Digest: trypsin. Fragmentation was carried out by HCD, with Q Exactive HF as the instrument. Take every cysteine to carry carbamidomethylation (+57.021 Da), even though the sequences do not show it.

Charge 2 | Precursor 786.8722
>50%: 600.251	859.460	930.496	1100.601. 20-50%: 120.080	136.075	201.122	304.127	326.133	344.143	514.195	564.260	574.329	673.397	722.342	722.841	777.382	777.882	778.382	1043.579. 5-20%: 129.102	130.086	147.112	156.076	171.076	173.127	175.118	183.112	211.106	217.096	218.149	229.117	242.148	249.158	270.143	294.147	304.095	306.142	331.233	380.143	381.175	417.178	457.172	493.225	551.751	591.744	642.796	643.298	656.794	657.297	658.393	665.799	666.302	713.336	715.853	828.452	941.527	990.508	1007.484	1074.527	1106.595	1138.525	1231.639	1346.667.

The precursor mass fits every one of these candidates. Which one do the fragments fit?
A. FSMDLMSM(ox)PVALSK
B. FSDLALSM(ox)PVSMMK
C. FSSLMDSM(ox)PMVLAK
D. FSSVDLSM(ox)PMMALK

Answer: C
b and y ion matches: 2 for A, 2 for B, 7 for C and 3 for D.

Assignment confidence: fairly high, 90%
Runners-up: FSSLM(ox)DSMPMVLAK (very low, 5%)
Fragment ions for the first candidate: {"147.112": "y1", "218.149": "y2", "331.233": "y3", "658.393": "y6", "1007.484": "y9", "1138.525": "y10", "713.336": "y13^2", "129.102": "y1-H2O", "130.086": "y1-NH3", "201.122": "y2-NH3", "1074.527": "y10-CH4SO", "217.096": "b2-H2O", "304.127": "b3-H2O", "294.147": "a3", "120.080": "Imm-F"}